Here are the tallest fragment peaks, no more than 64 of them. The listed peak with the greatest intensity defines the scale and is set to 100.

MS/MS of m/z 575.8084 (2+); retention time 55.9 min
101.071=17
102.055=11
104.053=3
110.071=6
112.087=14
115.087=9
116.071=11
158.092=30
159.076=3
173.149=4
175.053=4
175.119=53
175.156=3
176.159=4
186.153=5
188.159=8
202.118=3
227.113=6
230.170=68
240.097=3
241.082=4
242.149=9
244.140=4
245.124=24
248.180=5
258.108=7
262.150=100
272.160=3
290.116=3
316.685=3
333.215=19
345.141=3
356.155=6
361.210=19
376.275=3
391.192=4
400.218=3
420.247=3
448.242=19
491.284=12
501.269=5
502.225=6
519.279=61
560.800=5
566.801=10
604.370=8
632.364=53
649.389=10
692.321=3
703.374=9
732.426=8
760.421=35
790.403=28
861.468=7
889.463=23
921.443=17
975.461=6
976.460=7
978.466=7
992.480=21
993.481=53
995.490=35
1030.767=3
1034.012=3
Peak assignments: 175.119 y1 +R; 262.150 y2 +S; 391.192 y3 +E; 703.374 y6 +ALQ; 790.403 y7 +S; 361.210 b1 +[TMT6plex]-M; 448.242 b2 +S; 519.279 b3 +A; 632.364 b4 +L; 760.421 b5 +Q; 889.463 b6 +E; 158.092 y1-NH3; 244.140 y2-H2O; 245.124 y2-NH3; 502.225 y4-NH3; 501.269 b3-H2O; 333.215 a1; 420.247 a2; 491.284 a3; 604.370 a4; 732.426 a5; 861.468 a6; 566.801 precursor-H2O 2+; 159.076 int SA; 240.097 int QE-H2O; 242.149 int LQ; 258.108 int QE; 272.160 int SAL; 345.141 int QES; 400.218 int SALQ; 101.071 Imm-Q; 102.055 Imm-E; 104.053 Imm-M; 112.087 Imm-R-NH3; 230.170 whole tag
Proposed peptide: [TMT6plex]-MSALQESR
Confidence in the match: near certain
PTMs: a TMT 6/10/11-plex tag on the N-terminus; Chemical formula: C44[13C]4H84N13[15N]O16S; Theoretical neutral mass: 1149.6015 Da; Mass error: +0.7 ppm; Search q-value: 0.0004; Measured neutral mass: 1149.602 Da

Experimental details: The sample was taken from Mus musculus. Conditions of this sample: material: primary lung fibroblasts; tmt channels: control, hypoosmotic, hyperosmotic, low temperature, high temperature (duplicates) mixed in one run. Protease: trypsin. Tandem mass spectra were obtained on Q Exactive by means of HCD fragmentation.